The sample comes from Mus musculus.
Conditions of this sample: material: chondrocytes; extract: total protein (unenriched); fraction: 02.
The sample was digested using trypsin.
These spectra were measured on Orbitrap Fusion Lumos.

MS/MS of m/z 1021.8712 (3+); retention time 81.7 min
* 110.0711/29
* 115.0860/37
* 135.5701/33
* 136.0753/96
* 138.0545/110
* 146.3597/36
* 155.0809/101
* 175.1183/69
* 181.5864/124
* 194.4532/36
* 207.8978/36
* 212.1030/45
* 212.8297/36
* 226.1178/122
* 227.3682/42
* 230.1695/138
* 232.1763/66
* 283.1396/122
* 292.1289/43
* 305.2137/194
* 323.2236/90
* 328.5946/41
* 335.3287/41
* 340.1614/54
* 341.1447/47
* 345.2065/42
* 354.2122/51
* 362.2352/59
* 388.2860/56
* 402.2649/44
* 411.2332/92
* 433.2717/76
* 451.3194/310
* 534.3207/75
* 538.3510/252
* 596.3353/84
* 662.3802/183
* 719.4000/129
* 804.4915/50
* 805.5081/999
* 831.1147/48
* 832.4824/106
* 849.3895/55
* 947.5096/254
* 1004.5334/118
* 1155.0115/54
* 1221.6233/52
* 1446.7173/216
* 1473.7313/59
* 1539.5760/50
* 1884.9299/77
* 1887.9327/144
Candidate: [TMTpro]-GATGAGLDGPAGDQGYQGPQGVPGISK[TMTpro]
Chance of being right: 90%
Mods: a TMTpro tag on the N-terminus and a TMTpro tag on K27 | Elemental formula: C120[13C]14H213N33[15N]4O44 | Calculated mass: 3062.5918 Da | Precursor mass error: -0.0 ppm | Protein match: Collagen, type IX, alpha 3 (Col9a3, A2ACT7) | Observed mass: 3062.592 Da
Marked peaks:
m/z 136.0753: Imm-Y
m/z 155.0809: internal GP
m/z 226.1178: internal PQ
m/z 283.1396: internal QGP
m/z 292.1289: internal YQ
m/z 305.2137: cleaved tag
m/z 340.1614: internal GPQG
m/z 341.1447: internal DGPA
m/z 362.2352: b1
m/z 433.2717: b2
m/z 451.3194: y1
m/z 534.3207: b3
m/z 538.3510: y2
m/z 662.3802: b5
m/z 719.4000: b6
m/z 804.4915: a7
m/z 805.5081: y5
m/z 832.4824: b7
m/z 947.5096: b8
m/z 1004.5334: b9